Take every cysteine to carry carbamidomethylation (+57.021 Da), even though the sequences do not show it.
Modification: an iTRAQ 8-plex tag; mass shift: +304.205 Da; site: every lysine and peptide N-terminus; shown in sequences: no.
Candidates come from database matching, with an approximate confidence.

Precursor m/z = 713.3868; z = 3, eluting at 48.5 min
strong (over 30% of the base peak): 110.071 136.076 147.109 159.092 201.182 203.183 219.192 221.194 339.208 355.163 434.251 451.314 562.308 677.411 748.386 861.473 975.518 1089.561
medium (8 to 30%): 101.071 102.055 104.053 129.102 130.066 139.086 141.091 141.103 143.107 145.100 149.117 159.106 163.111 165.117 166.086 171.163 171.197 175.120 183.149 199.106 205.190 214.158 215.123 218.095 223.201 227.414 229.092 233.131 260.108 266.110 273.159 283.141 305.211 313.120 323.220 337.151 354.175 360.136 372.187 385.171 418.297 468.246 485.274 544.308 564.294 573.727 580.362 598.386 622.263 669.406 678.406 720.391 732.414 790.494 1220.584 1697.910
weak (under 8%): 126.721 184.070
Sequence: EQWLNNMQIPEK, 0.99
Mods: only the fixed ones
Formula: C81[13C]14H152N24[15N]2O27S
Monoisotopic mass: 2137.1451 Da
Precursor error: -3.1 ppm
Explained intensity: 40%
Bond coverage: 11 of 11
Taxon: Capra hircus
Measured neutral mass: 2137.139 Da
Order not fixed by the main ion series: none
Peak identities: {"451.314": "y1", "580.362": "y2", "677.411": "y3", "339.208": "y3²⁺", "790.494": "y4", "434.251": "b1", "562.308": "b2", "748.386": "b3", "861.473": "b4", "975.518": "b5", "1089.561": "b6", "1220.584": "b7", "544.308": "b2-H2O", "720.391": "a3", "468.246": "internal QIPE", "101.071": "immonium Q", "102.055": "immonium E", "104.053": "immonium M", "159.092": "immonium W", "305.211": "intact tag"}

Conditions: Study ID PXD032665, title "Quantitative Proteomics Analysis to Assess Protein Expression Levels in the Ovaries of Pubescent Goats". Organism(s): Capra hircus. The sample: strain: Anhui white goat; material: ovary; itraq mix: prepubertal and pubertal ovaries. Proteins were subjected to digestion with trypsin. The mass spectrometer was Q Exactive HF.